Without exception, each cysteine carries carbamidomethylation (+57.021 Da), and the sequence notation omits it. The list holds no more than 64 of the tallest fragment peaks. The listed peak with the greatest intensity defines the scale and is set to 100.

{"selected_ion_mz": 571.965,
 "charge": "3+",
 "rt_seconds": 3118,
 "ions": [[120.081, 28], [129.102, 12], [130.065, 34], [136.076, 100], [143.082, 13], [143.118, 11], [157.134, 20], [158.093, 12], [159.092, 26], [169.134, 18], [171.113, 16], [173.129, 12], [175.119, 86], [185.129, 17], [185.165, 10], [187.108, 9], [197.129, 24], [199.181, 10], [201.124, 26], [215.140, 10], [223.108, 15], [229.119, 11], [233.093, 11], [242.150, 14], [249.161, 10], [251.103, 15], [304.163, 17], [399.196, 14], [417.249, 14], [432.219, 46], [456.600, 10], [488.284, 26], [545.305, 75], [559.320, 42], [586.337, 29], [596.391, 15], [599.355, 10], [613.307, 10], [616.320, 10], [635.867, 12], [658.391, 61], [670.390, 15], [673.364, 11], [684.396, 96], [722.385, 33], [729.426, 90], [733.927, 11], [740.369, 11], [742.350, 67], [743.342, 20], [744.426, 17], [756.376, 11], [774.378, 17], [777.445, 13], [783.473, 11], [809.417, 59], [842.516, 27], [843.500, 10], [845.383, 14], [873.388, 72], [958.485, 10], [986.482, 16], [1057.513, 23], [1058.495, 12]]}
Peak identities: y1 = 175.119 | y2 = 304.163 | y3 = 417.249 | y4 = 488.284 | y5 = 559.320 | y6 = 722.385 | y7 = 809.417 | b2 = 242.150 | y1-NH3 = 158.093 | b8-H2O = 774.378 | imm Y = 136.076
First choice: QLAGTYASLSYAALER, 0.99
Formula: C76H120N20O25
Bond coverage: 8 of 15
Observed mass: 1712.873 Da

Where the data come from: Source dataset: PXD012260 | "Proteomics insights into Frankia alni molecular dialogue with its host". Sample from Frankia alni ACN14a. Recorded for this sample: strain: ACN14a. Protein digestion was performed with trypsin. Acquisition instrument: Q Exactive.